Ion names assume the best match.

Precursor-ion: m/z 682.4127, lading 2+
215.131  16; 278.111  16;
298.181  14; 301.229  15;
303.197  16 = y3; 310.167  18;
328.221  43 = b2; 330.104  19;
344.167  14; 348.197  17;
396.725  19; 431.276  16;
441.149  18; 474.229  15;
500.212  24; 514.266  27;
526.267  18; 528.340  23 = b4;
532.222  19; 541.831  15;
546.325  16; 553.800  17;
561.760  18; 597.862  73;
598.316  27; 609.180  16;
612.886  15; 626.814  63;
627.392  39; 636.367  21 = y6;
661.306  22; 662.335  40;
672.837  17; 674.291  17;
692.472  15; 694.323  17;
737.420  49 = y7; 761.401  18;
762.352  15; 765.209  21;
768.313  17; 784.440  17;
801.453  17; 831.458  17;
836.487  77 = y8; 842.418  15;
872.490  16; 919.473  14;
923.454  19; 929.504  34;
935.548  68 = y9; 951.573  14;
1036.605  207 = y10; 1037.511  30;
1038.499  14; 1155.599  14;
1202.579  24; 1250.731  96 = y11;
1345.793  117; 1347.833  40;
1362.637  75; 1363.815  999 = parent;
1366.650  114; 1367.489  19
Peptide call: LK[hydroxyisobutyryl]TVVTSVFGVK
Probability correct: 90%
Modifications: hydroxyisobutyrylation on K2 | Molecular formula: C64H110N14O18 | Theoretical neutral mass: 1362.8123 Da | Source protein: Isoleucine--tRNA ligase, cytoplasmic (Iars1, Q8BU30) | Precursor neutral mass: 1362.811 Da

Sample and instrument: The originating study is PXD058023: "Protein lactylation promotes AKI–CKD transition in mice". The sample was obtained from Mus musculus. Recorded for this sample: material: kidney. Enzymatic digestion was performed using trypsin. Spectra were acquired on timsTOF Pro. Multiply charged fragments may be listed at their singly charged m/z, since the data were charge-deconvoluted.